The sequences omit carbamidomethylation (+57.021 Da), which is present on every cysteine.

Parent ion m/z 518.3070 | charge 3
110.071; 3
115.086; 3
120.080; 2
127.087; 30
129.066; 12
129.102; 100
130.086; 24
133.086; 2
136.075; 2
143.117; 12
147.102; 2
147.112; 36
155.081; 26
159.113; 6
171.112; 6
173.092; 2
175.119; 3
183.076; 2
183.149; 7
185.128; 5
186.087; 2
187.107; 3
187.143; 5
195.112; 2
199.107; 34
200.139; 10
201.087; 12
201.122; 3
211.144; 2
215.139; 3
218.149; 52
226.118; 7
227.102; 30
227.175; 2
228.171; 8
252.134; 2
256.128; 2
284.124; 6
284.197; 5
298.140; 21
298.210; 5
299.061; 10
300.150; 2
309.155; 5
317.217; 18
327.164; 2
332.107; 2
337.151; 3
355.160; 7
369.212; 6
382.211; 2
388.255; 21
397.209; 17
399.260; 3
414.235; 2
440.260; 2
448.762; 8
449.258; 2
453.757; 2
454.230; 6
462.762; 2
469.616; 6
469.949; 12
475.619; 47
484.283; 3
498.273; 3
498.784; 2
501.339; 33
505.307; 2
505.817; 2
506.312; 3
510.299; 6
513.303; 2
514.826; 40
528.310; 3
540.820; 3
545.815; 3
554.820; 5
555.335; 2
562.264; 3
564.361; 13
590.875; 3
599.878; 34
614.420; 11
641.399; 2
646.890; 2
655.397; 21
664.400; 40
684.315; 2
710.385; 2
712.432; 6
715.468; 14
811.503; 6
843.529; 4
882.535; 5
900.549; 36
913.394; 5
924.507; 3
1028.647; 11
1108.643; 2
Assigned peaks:
147.112	y1+ +K
218.149	y2+ +A
317.217	y3+ +V
159.113	y3++
388.255	y4+ +A
501.339	y5+ +L
614.420	y6+ +L
715.468	y7+ +T
843.529	y8+ +Q
900.549	y9+ +G
1028.647	y10+ +K
514.826	y10++
564.361	y11++ +V
599.878	y12++ +A
664.400	y13++ +E
475.619	y14+++ +P
129.066	b2+ +AG
226.118	b3+ +P
355.160	b4+ +E
710.385	b8+
129.102	y1-H2O+
130.086	y1-NH3+
200.139	y2-H2O+
201.122	y2-NH3+
882.535	y9-H2O+
505.817	y10-H2O++
506.312	y10-NH3++
590.875	y12-H2O++
655.397	y13-H2O++
337.151	b4-H2O+
327.164	a4+
127.087	internal GP-CO
143.117	internal AV-CO
155.081	internal GP
171.112	internal AV
173.092	internal EA-CO
183.076	internal EA-H2O
185.128	internal LA
186.087	internal GQ
187.143	internal TL-CO
199.107	internal PE-CO
201.087	internal EA
215.139	internal TL
227.102	internal PE
227.175	internal LL
228.171	internal VK
284.124	internal GPE
284.197	internal LAV
298.140	internal PEA
298.210	internal LLA
397.209	internal PEAV
399.260	internal TLLA
Leading candidate: AGPEAVKGQTLLAVAK
Confidence: 0.99
Mods: none
Precursor error: +0.5 ppm
Share of listed intensity explained: 84%
Backbone bonds with an ion: 14 of 15
Source protein: Leucine-rich alpha-2-glycoprotein (LRG1, P02750)
Location: 330-345
Precursor neutral mass: 1551.899 Da
Order not fixed by the main ion series: A1-G2

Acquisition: Species sampled: Homo sapiens. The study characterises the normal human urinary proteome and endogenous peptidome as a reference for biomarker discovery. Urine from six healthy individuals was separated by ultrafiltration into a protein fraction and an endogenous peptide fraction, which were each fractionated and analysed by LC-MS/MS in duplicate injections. Spectra were acquired by HCD fragmentation.